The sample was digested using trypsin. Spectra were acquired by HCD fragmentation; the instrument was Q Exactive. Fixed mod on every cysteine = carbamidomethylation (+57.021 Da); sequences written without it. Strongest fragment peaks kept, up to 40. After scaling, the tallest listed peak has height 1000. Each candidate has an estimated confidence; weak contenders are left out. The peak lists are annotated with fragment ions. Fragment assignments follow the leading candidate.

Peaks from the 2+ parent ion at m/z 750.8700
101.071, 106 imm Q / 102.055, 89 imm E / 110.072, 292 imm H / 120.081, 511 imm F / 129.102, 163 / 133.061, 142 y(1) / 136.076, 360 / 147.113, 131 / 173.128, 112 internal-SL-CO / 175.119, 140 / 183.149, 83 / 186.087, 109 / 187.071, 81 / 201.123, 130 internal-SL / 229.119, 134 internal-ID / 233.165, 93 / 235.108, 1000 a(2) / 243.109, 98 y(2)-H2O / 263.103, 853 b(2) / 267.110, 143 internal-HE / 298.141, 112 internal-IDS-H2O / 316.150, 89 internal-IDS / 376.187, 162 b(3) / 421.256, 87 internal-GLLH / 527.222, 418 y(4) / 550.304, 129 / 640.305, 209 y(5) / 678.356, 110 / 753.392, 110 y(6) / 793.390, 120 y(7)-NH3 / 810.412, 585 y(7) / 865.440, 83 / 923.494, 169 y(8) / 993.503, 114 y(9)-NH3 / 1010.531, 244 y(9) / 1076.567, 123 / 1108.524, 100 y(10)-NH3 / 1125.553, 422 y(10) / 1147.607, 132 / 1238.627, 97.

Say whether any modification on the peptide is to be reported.
The answer is no.

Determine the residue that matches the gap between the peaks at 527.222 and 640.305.
The gap amounts to 113.083; the matching residue is leucine or isoleucine (L/I) at residue mass 113.084.

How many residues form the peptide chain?
13 amino acid residues.

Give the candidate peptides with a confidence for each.
DFIDSLGLLHEQN
Match confidence: 99%